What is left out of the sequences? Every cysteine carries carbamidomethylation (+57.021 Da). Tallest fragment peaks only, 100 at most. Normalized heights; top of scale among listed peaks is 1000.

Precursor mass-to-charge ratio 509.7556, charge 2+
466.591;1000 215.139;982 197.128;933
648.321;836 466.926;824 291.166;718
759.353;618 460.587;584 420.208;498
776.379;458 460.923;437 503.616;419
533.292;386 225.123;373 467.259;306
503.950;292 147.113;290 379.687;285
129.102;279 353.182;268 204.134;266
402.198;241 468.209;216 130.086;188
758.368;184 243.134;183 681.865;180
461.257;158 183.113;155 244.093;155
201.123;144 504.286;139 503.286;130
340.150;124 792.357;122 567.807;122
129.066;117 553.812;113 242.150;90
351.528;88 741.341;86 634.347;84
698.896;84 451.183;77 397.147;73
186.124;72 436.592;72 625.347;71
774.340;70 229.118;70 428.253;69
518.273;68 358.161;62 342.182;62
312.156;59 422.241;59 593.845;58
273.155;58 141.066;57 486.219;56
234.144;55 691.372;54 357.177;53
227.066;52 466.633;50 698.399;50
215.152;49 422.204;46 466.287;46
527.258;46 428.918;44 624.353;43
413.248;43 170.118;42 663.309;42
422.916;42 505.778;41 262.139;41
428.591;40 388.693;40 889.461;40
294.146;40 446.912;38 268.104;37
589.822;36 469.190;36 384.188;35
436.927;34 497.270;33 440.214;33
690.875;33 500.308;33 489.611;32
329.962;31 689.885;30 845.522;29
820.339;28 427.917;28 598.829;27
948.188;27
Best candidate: ELQDLESGK, 0.99
Elemental formula: C42H71N11O18 | Theoretical neutral mass: 1017.4979 Da | Precursor error: -1.2 ppm | Explained intensity: 49% | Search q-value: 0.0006 | Observed mass: 1017.497 Da | Order not shown by the fragments: none
Labelled peaks:
y1-H2O 129.102
y1-NH3 130.086
y1 147.113
y2-H2O 186.124
int DL-CO 201.123
y2 204.134
a2 215.139
b2-H2O 225.123
int DL 229.118
int LQ 242.150
b2 243.134
int QD 244.093
y3-H2O 273.155
y3 291.166
int DLE-H2O 340.150
b3-H2O 353.182
int LQD 357.177
int DLE 358.161
y7-H2O(2+) 379.687
y7(2+) 388.693
y4-H2O 402.198
y4 420.208
b4-H2O 468.209
b4-NH3 469.190
b4 486.219
y5 533.292
y6 648.321
y7-H2O 758.368
y7-NH3 759.353
y7 776.379
y8 889.461

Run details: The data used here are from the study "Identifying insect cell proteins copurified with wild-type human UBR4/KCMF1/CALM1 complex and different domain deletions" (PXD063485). Biological source: Trichoplusia ni. Sample details: strain: High Five cells; material: purified recombinant human UBR4/KCMF1/CALM1 complex with copurified insect proteins; extract: HisTrap affinity and size-exclusion purification. The peptides result from digestion with trypsin. Tandem mass spectra were obtained on Orbitrap Exploris 480 by means of HCD fragmentation.